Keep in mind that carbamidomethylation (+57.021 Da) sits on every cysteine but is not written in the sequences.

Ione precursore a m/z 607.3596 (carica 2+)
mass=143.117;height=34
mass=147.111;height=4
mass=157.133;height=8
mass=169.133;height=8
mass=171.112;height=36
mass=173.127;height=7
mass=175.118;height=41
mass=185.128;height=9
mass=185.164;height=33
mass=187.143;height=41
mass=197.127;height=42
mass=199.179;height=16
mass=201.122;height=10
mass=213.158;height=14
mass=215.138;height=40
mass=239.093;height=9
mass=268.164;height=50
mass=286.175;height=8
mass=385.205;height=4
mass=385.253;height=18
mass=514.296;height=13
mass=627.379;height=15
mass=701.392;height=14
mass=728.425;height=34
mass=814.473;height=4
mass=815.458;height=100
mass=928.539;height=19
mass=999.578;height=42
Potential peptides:
- LTALSTIEPLR 0.99
Molecular formula: C54H96N14O17 | Mass error: -2.6 ppm | Share of listed intensity explained: 74% | Backbone bonds with an ion: 8 of 10 | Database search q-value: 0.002 | Neutral mass: 1212.705 Da | Order taken from the database: L1-T2, P9-L10
Peak labels:
* 157.13 = int(AL-CO)
* 173.13 = int(LS-CO)
* 175.12 = y1
* 185.13 = int(AL)
* 187.14 = a2
* 197.13 = b2-H2O
* 201.12 = int(LS)
* 215.14 = b2
* 268.16 = b3-H2O
* 286.18 = b3
* 385.25 = y3
* 514.30 = y4
* 627.38 = y5
* 728.43 = y6
* 815.46 = y7
* 928.54 = y8
* 999.58 = y9

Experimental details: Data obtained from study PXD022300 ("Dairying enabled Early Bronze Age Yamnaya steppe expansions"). Recorded for this sample: organism: Homo sapiens; material: dental calculus (ancient). Digestion was done with trypsin. Instrument of acquisition: Q Exactive HF.